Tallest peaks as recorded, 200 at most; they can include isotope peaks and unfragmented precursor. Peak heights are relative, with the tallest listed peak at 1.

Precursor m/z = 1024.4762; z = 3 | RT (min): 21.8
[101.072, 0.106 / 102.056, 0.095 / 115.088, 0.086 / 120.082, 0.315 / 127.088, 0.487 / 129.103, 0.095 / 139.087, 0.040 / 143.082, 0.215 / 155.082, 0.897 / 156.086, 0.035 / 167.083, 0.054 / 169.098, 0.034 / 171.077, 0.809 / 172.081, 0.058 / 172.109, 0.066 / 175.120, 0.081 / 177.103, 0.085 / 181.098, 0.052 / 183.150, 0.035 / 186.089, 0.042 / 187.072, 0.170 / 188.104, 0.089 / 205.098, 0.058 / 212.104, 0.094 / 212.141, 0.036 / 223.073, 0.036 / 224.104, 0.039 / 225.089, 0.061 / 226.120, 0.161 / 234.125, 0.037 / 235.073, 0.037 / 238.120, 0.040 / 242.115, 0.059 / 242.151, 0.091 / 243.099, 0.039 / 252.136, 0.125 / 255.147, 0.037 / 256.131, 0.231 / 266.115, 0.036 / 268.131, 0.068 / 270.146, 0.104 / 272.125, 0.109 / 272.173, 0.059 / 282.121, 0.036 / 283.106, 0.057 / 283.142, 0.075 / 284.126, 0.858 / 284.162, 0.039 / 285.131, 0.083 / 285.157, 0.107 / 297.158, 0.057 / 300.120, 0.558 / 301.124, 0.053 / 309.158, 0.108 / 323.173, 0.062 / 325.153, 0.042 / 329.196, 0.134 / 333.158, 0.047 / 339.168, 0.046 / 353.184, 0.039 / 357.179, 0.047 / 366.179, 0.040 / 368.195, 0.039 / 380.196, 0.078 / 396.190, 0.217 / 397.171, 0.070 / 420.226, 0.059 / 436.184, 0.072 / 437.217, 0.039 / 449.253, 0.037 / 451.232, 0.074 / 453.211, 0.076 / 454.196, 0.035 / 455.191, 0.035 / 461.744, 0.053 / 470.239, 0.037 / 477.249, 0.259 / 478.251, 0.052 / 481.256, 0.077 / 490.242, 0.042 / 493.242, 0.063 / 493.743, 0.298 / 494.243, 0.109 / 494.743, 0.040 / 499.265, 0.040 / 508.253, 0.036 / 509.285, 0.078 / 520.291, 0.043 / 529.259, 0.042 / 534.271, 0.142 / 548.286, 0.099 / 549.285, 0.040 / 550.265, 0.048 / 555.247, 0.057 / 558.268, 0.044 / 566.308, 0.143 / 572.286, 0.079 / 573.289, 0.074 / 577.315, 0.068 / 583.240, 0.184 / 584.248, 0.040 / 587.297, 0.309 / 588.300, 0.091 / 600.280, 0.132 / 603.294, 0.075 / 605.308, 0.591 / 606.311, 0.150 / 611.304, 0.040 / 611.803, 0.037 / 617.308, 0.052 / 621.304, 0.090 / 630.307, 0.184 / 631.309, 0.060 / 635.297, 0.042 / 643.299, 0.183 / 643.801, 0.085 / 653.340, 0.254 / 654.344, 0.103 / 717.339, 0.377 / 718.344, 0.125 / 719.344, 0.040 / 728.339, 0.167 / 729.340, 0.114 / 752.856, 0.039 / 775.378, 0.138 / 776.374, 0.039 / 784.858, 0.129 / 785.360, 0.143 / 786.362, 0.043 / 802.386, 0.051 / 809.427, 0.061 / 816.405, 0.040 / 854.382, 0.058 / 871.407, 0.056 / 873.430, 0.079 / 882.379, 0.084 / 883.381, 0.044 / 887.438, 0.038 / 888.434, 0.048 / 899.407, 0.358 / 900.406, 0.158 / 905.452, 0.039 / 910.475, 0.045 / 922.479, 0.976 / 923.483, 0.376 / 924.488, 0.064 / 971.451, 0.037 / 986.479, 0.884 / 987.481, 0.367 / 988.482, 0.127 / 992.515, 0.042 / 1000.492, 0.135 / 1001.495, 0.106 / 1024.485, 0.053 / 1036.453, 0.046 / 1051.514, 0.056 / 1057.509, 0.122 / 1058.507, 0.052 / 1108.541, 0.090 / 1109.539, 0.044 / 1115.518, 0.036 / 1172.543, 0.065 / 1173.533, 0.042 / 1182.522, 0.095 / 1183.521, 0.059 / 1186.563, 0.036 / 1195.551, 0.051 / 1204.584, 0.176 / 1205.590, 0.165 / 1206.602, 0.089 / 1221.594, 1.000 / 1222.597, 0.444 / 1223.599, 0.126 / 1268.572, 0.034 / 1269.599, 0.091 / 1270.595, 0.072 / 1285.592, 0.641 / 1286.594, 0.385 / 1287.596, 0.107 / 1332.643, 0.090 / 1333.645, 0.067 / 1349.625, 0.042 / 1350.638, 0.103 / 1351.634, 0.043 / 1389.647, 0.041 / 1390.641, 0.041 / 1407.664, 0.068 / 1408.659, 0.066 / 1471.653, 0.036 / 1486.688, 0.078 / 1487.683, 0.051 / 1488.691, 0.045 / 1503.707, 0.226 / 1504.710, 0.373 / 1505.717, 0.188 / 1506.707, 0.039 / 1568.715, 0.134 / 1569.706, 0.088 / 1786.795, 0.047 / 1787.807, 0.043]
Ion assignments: 175.120 [y_1]; 272.173 [y_2]; 329.196 [y_3]; 630.307 [y_6]; 717.339 [y_7]; 816.405 [y_8]; 873.430 [y_9]; 437.217 [y_9^2+]; 986.479 [y_10]; 493.743 [y_10^2+]; 1115.518 [y_11]; 558.268 [y_11^2+]; 1172.543 [y_12]; 1285.592 [y_13]; 643.299 [y_13^2+]; 1471.653 [y_15]; 1568.715 [y_16]; 784.858 [y_16^2+]; 155.082 [b_2]; 252.136 [b_3]; 309.158 [b_4]; 477.249 [b_6]; 534.271 [b_7]; 605.308 [b_8]; 775.378 [b_10]; 1000.492 [b_12]; 1057.509 [b_13]; 1204.584 [b_14]; 1332.643 [b_15]; 1503.707 [b_17]; 255.147 [y_2-17]; 509.285 [y_5-64]; 566.308 [y_6-64]; 653.340 [y_7-64]; 809.427 [y_9-64]; 922.479 [y_10-64]; 461.744 [y_10-64^2+]; 1108.541 [y_12-64]; 1221.594 [y_13-64]; 1268.572 [y_13-17]; 611.304 [y_13-64^2+]; 1350.638 [y_14-64]; 1407.664 [y_15-64]; 1504.710 [y_16-64]; 752.856 [y_16-64^2+]; 234.125 [b_3-18]; 587.297 [b_8-18]; 1186.563 [b_14-18]; 1486.688 [b_17-17]; 127.088 [a_2]; 449.253 [a_6]; 577.315 [a_8]; 143.082 [internal P[+15.9949]G-28]; 169.098 [internal PA]; 171.077 [internal P[+15.9949]G]; 177.103 [internal GF-28]; 186.089 [internal QG]; 187.072 [internal GE]; 205.098 [internal GF]; 212.104 [internal NP]; 225.089 [internal EP[+15.9949]-18]; 226.120 [internal PQ]; 242.115 [internal GAP[+15.9949]]; 243.099 [internal EP[+15.9949]]; 266.115 [internal PGE-18]; 268.131 [internal P[+15.9949]GP]; 270.146 [internal P[+15.9949]GV]; 283.142 [internal GPQ]; 284.126 [internal PGE]; 297.158 [internal PAGA]; 300.120 [internal GEP[+15.9949]]; 323.173 [internal PGPA]; 333.158 [internal QGF]; 339.168 [internal AP[+15.9949]GP]; 357.179 [internal P[+15.9949]GVS]; 380.196 [internal PGPAG]; 396.190 [internal P[+15.9949]GPQ]; 397.171 [internal PGEP[+15.9949]]; 420.226 [internal PPGPA]; 451.232 [internal PGPAGA]; 453.211 [internal P[+15.9949]GPQG]; 454.196 [internal PGEP[+15.9949]G]; 583.240 [internal PGEP[+15.9949]GE]; 600.280 [internal P[+15.9949]GPQGF]; 101.072 [imm. Q]; 102.056 [imm. E]; 120.082 [imm. F]; 156.086 [b_2 M+1]; 172.081 [internal P[+15.9949]G M+1]; 285.131 [internal PGE M+1]; 301.124 [internal GEP[+15.9949] M+1]; 478.251 [b_6 M+1]; 494.243 [y_10^2+ M+1]; 494.743 [y_10^2+ M+2]; 584.248 [internal PGEP[+15.9949]GE M+1]; 588.300 [b_8-18 M+1]; 606.311 [b_8 M+1]; 611.803 [y_13-64^2+ M+1]; 631.309 [y_6 M+1]; 643.801 [y_13^2+ M+1]; 654.344 [y_7-64 M+1]; 718.344 [y_7 M+1]; 719.344 [y_7 M+2]; 776.374 [b_10 M+1]; 785.360 [y_16^2+ M+1]; 923.483 [y_10-64 M+1]; 924.488 [y_10-64 M+2]; 987.481 [y_10 M+1]; 988.482 [y_10 M+2]; 1001.495 [b_12 M+1]; 1058.507 [b_13 M+1]; 1109.539 [y_12-64 M+1]; 1205.590 [b_14 M+1]; 1206.602 [b_14 M+2]; 1222.597 [y_13-64 M+1]; 1223.599 [y_13-64 M+2]; 1286.594 [y_13 M+1]; 1287.596 [y_13 M+2]; 1333.645 [b_15 M+1]; 1351.634 [y_14-64 M+1]; 1408.659 [y_15-64 M+1]; 1487.683 [b_17-17 M+1]; 1488.691 [b_17-17 M+2]; 1505.717 [y_16-64 M+1]; 1569.706 [y_16 M+1]
Match: GPPGPAGAP[+15.9949]GPQGFQGNPGEP[+15.9949]GEP[+15.9949]GVSGPM[+15.9949]GPR
Match probability: 40%
Alternatives: GPPGPAGAP[+15.9949]GPQGFQGNPGEP[+15.9949]GEP[+15.9949]GVSGP[+15.9949]MGPR - 35%
Measured neutral mass: 3070.407 Da

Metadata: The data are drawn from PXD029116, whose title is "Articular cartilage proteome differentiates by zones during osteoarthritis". The origin of the sample is Homo sapiens. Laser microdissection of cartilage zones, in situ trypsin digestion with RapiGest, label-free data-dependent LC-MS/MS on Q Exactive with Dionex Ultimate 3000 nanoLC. Recorded for this sample: material: articular cartilage; extract: superficial zone. The protein sample was treated with trypsin for digestion. Spectra from Q Exactive.